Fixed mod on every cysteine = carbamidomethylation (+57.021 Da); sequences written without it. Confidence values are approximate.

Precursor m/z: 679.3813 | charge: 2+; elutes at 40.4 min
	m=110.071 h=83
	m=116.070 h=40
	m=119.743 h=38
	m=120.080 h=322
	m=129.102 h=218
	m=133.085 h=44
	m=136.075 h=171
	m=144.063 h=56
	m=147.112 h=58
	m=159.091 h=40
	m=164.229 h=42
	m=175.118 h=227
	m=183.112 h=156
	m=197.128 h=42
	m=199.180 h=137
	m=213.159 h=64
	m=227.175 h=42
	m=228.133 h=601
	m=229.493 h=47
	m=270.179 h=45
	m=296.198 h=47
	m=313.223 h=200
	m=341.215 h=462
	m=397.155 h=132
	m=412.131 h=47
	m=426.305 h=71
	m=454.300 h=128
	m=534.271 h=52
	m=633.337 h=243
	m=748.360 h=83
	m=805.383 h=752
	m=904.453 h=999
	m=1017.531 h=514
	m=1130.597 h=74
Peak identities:
| m/z | ion |
|---|---|
| 904.453 | y8 |
| 805.383 | y7 |
| 228.133 | b3 |
| 1017.531 | y9 |
| 341.215 | b4 |
| 633.337 | y5 |
| 175.118 | y1 |
| 313.223 | a4 |
| 199.180 | LI-CO internal |
| 454.300 | b5 |
| 748.360 | y6 |
| 426.305 | a5 |
| 213.159 | VL internal |
| 534.271 | y4 |
| 270.179 | GVL internal |
| 227.175 | LI internal |
Candidates, best first:
1) AGVLIVGDVMLDR (confidence 0.99)
Calculated monoisotopic mass: 1356.7435 Da
Precursor mass error: +3.3 ppm
Explained intensity: 74%
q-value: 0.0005
Taxon: Vibrio cholerae
Observed mass: 1356.748 Da
Order not fixed by the main ion series: A1-V3, M10-D12

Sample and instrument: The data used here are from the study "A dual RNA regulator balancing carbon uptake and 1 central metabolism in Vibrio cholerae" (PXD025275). The sample is from Vibrio cholerae O1 biovar El Tor str. N16961. Experimental condition: material: cell lysate immunoprecipitate; genotype: wild type with SPA-tagged vcdP over-expression plasmid; treatment: anti-FLAG pull-down; medium: LB; time: mid-log phase. Enzyme: trypsin. Which instrument and fragmentation? Q Exactive Plus and HCD.